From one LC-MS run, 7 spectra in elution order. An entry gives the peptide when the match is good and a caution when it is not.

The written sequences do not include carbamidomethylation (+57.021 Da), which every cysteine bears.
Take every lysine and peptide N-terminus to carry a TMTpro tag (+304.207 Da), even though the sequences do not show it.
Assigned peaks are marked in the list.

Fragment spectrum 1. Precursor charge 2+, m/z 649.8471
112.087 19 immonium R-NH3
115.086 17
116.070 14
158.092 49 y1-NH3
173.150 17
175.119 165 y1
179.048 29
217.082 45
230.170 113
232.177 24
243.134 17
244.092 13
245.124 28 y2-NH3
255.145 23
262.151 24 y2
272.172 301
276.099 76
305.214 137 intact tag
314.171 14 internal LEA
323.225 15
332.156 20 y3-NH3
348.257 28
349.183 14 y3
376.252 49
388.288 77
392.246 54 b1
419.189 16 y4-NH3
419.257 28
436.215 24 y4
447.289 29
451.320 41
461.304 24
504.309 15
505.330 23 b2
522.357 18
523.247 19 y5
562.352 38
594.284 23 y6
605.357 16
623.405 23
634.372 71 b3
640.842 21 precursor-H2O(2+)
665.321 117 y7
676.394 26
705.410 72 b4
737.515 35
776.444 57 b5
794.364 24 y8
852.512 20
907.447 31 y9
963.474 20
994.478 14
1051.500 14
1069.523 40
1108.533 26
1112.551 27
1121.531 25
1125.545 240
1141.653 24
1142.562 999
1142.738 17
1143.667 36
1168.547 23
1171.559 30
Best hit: SLEAASSSSR
Confidence in the match: high, 99%
Protein: Large ribosomal subunit protein mL46 (Mrpl46, Q9EQI8)
Position in protein: 31-40
Stretches of unproven order: none

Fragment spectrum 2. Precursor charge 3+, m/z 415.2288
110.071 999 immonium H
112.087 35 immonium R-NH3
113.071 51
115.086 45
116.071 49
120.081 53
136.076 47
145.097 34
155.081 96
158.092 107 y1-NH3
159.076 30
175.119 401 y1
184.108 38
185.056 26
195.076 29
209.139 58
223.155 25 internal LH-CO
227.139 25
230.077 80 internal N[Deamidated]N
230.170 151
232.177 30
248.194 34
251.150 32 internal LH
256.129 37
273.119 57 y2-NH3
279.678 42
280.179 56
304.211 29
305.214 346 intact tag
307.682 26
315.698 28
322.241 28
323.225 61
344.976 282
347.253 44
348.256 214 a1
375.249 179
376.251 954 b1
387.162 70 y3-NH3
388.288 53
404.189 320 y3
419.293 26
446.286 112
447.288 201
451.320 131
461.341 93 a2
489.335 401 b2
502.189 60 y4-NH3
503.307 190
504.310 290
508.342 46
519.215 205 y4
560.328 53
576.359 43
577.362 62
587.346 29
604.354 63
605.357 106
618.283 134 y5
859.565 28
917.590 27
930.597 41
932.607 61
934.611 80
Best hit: ALHVN[Deamidated]NDR
Confidence in the match: high, 99%
Protein: Pre-mRNA-processing-splicing factor 8 (Prpf8, Q99PV0)
Position in protein: 1942-1949
Stretches of unproven order: N6-D7

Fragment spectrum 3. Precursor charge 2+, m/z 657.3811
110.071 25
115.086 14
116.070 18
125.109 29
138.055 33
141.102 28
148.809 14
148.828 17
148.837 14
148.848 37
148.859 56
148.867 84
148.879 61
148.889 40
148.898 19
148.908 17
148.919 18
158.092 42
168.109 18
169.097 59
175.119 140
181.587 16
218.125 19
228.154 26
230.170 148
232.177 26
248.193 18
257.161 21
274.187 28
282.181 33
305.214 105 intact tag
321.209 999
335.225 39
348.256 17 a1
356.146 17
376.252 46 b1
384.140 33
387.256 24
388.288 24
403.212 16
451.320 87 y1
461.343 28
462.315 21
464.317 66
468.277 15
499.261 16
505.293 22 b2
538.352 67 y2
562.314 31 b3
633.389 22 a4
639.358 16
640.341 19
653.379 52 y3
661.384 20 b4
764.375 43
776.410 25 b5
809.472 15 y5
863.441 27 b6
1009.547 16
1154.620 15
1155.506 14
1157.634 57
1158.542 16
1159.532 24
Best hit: AEGVN[Deamidated]SK
Confidence in the match: medium, 80%
Close rivals: another sequence or form (very low, 20%)

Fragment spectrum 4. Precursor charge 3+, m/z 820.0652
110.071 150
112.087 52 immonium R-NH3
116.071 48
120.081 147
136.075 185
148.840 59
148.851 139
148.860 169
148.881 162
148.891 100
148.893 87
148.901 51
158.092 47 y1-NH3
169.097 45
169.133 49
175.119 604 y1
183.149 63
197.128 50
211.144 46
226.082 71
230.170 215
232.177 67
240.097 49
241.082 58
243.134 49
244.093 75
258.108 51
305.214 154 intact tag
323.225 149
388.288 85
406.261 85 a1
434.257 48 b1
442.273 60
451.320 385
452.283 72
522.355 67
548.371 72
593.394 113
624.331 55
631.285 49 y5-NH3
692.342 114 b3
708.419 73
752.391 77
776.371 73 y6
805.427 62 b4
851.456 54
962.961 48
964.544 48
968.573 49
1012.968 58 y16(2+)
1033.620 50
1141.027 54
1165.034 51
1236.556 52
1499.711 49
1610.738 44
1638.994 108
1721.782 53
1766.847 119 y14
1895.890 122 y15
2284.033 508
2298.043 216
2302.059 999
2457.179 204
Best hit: EEELQQTLQQEQNMLDR plus a sodium ion in place of a proton (+21.982 Da), site not determined
Confidence in the match: low, 40%
Close rivals: another sequence or form (low, 60%)

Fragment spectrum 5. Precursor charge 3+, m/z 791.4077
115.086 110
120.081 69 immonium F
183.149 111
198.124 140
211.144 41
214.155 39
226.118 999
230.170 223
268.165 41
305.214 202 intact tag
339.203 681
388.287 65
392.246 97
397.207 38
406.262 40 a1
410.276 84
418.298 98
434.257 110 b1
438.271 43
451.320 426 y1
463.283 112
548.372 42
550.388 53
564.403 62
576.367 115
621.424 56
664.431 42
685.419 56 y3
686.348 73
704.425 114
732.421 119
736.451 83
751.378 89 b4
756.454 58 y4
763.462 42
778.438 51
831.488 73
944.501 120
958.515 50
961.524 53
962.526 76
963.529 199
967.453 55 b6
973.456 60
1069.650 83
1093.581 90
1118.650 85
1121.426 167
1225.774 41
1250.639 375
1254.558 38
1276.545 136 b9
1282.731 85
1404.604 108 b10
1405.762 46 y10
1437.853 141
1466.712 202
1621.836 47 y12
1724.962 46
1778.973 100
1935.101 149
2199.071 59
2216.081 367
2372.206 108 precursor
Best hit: ETTDTDTADQVIASFK with a sodium ion in place of a proton (+21.982 Da) (unlocalised)
Confidence in the match: fairly high, 90%
Protein: Alpha-actinin-4 (Actn4, P57780)
Position in protein: 839-854

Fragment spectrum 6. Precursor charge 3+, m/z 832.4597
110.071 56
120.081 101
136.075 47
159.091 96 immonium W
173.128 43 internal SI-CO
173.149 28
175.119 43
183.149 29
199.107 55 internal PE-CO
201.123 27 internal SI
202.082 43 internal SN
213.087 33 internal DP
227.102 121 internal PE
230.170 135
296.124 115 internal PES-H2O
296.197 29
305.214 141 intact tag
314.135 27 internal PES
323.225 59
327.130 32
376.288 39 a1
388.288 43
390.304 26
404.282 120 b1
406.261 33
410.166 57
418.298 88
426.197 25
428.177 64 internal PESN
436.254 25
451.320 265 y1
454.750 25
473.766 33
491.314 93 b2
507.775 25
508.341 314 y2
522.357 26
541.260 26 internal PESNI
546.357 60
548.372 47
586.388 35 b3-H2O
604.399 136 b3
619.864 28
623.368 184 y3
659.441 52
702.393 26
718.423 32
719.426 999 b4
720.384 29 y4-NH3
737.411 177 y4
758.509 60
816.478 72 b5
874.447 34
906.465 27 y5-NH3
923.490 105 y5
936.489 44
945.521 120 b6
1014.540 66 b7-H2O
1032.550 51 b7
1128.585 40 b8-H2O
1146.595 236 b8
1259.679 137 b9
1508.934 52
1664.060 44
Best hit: VSIDPESNIISIWNN[Deamidated]GK
Confidence in the match: high, 99%
Protein: DNA topoisomerase 2-beta (Top2b, Q64511)
Position in protein: 116-132
Stretches of unproven order: I10-I12

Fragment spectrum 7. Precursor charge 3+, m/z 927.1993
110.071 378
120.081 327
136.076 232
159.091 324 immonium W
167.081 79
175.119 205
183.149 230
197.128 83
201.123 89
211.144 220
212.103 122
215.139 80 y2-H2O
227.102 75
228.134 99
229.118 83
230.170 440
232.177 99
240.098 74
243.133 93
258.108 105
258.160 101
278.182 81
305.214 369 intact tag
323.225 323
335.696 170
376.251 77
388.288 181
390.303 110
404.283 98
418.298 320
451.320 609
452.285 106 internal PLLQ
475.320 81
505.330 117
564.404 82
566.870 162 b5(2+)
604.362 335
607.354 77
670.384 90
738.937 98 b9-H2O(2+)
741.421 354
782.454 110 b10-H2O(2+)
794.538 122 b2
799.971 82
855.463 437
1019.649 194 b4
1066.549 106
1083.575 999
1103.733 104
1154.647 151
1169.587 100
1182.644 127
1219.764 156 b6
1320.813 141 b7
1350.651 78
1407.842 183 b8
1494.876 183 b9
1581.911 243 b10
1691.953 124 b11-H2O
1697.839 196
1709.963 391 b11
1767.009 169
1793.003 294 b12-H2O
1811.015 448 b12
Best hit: GKPQISTSSSQTPLLQWVLT
Confidence in the match: high, 99%
Protein: Heme oxygenase 1 (Hmox1, P14901)
Position in protein: 255-274
Stretches of unproven order: G1-K2, P3-Q4, P13-T20

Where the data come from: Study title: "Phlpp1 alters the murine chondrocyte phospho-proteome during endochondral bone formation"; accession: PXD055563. Biological source: Mus musculus. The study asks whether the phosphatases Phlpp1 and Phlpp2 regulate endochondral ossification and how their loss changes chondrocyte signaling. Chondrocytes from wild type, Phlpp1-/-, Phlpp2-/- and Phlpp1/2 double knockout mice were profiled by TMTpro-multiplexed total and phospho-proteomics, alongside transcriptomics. Sample conditions: material: chondrocytes; extract: total protein (unenriched); fraction: 08. The peptides result from digestion with trypsin. Which instrument? Orbitrap Fusion Lumos.